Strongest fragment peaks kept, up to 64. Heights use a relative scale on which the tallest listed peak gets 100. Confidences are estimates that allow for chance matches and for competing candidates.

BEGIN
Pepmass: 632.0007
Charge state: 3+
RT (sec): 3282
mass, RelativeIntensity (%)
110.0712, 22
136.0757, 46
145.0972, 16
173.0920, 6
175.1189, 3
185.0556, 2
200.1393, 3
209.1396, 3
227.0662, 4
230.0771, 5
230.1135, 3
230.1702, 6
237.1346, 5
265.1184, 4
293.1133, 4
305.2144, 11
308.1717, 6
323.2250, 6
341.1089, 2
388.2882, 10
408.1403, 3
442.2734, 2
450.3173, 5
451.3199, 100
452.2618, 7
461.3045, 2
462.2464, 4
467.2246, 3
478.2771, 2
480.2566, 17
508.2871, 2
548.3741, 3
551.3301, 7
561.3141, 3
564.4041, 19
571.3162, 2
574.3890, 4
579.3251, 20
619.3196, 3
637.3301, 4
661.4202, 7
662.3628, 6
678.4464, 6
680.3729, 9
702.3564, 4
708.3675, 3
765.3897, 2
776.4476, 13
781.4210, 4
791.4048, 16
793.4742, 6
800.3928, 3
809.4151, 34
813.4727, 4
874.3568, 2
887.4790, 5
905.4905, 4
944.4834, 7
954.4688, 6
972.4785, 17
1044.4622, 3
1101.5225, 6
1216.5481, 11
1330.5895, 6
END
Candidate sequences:
* TAGLHVTEYEDNLK(tmtpro) (high)
PTMs: a TMTpro tag on K14 | Theoretical neutral mass: 1892.9804 Da | Error: -0.1 ppm | Backbone bonds with an ion: 11 of 13 | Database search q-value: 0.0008 | Protein's organism: Rattus norvegicus | Precursor neutral mass: 1892.980 Da | Residues whose order the peaks leave open: T1-A2, L4-H5
Annotated peaks: 110.0712 [imm(H)], 136.0757 [imm(Y)], 145.0972 [a(2)], 173.0920 [b(2)], 209.1396 [int. HV-CO], 230.0771 [int. DN], 230.1135 [b(3)], 237.1346 [int. HV], 265.1184 [int. EY-CO], 293.1133 [int. EY], 305.2144 [whole tag], 308.1717 [int. GLH], 408.1403 [int. YED], 451.3199 [y(1)], 452.2618 [a(5)], 462.2464 [b(5)-H2O], 467.2246 [int. HVTE], 480.2566 [b(5)], 551.3301 [a(6)], 561.3141 [b(6)-H2O], 564.4041 [y(2)], 579.3251 [b(6)], 661.4202 [y(3)-NH3], 662.3628 [b(7)-H2O], 678.4464 [y(3)], 680.3729 [b(7)], 776.4476 [y(4)-NH3], 781.4210 [a(8)], 791.4048 [b(8)-H2O], 793.4742 [y(4)], 809.4151 [b(8)], 905.4905 [y(5)-NH3], 944.4834 [a(9)], 954.4688 [b(9)-H2O], 972.4785 [b(9)], 1101.5225 [b(10)], 1216.5481 [b(11)], 1330.5895 [b(12)]

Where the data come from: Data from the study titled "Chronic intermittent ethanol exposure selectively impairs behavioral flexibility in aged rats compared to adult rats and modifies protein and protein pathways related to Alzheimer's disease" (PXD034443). The sample material stems from Rattus norvegicus. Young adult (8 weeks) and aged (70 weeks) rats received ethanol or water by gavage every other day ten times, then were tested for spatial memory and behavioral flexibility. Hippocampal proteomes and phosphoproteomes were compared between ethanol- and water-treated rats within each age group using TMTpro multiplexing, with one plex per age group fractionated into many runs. Sample conditions: material: hippocampus; time: young adult (8 weeks old at start); tmt mix: ethanol gavage and water gavage rats; fraction: 9. Digestion of the proteins employed trypsin. The mass spectrometer used for acquisition was Q Exactive HF.